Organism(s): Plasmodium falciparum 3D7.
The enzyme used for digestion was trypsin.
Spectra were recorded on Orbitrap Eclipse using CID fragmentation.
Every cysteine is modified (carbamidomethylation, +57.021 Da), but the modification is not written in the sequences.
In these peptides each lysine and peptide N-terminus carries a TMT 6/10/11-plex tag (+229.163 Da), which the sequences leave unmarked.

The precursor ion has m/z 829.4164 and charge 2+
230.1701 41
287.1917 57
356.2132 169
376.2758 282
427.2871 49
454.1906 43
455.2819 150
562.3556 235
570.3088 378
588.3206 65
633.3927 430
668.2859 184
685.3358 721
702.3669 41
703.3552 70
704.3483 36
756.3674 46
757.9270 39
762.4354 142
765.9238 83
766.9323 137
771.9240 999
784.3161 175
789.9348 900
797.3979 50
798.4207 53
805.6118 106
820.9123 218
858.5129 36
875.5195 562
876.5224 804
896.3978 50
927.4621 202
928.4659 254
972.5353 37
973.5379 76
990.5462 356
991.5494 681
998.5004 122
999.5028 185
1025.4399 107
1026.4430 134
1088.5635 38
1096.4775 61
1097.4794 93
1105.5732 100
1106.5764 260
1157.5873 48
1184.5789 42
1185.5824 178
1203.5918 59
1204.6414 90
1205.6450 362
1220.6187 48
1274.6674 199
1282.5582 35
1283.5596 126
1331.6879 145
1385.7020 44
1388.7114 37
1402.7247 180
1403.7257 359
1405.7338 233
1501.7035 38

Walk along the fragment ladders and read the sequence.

In neutral form, the 2+ precursor at m/z 829.4164 has a mass of 1656.818 Da.

y ladder (C-terminus first), start = water + proton (19.018):
y1 376.2758: +357.2580 = K(+229.16)
y2 562.3556: +186.0798 = W
y3 633.3927: +71.0371 = A
y4 762.4354: +129.0427 = E
y5 875.5195: +113.0841 = L/I
y6 990.5462: +115.0267 = D
y7 1105.5732: +115.0270 = D
y8 1204.6414: +99.0682 = V
MH+ exceeds the last y ion by 453.18, corresponding to residues left unassigned

From the N-terminus, the b series, with one proton (1.007) as its origin:
b1 287.1917: +286.1844 = G with the terminal +229.16
b2 454.1906: +166.9989 = S(+79.97)
b4 668.2859: +214.0953 = possibly D + V (order not shown)
b6 896.3978: +228.1119 = possibly D + L/I, or E + V, or M + P (order not shown)
b7 1025.4399: +129.0421 = E
b8 1096.4775: +71.0376 = A
b9 1282.5582: +186.0807 = W
MH+ less water exceeds the last b ion by 357.26, corresponding to K(+229.16)

Peptide matched to the spectrum: GS[Phospho]VDDLEAWK, computed mass 1656.817 Da. The ladders do not distinguish L from I.

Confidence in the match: 99%
Assignments:
- cleaved tag, 230.1701
- b1, 287.1917
- b2-H3PO4, 356.2132
- y1, 376.2758
- b2, 454.1906
- b3-H3PO4, 455.2819
- y2, 562.3556
- b4-H3PO4, 570.3088
- y3, 633.3927
- b4, 668.2859
- b5-H3PO4, 685.3358
- y4, 762.4354
- b6-H3PO4, 798.4207
- y5, 875.5195
- b6, 896.3978
- b7-H3PO4, 927.4621
- y6-H2O, 972.5353
- y6, 990.5462
- b8-H3PO4, 998.5004
- b7, 1025.4399
- b7 isotope, 1026.4430
- b8, 1096.4775
- y7, 1105.5732
- b9-H3PO4, 1184.5789
- y8, 1204.6414
- b9, 1282.5582